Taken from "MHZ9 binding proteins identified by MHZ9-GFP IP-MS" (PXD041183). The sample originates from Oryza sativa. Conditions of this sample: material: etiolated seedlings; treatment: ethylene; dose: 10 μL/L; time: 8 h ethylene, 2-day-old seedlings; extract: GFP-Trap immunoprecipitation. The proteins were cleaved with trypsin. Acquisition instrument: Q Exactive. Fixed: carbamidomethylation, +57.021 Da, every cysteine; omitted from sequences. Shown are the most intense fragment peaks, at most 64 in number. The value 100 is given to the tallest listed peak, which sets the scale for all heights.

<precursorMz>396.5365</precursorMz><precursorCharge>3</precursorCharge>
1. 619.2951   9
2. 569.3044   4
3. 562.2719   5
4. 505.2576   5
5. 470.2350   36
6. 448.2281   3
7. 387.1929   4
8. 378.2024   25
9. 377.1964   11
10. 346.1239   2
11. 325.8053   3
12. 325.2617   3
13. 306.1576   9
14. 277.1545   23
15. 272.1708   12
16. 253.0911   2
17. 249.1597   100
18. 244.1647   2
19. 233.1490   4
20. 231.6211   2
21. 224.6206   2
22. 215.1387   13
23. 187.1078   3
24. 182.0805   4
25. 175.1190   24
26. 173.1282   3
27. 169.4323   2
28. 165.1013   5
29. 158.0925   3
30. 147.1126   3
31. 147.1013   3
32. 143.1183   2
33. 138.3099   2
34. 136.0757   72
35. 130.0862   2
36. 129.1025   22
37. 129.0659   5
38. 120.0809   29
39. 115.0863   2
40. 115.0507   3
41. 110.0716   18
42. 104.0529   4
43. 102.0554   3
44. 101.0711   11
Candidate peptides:
1. RPTDVGGGAAMR (prob. 0.99)
Modifications: none | Calculated monoisotopic mass: 1186.5877 Da | Precursor error: -0.0 ppm | Explained intensity: 23%
Peak annotations: 104.0529: immonium M; 158.0925: y(1)-NH3; 175.1190: y(1); 224.6206: y(4)++; 306.1576: y(2); 377.1964: y(3); 448.2281: y(4); 470.2350: b(4); 505.2576: y(5); 562.2719: y(6); 569.3044: b(5); 619.2951: y(7)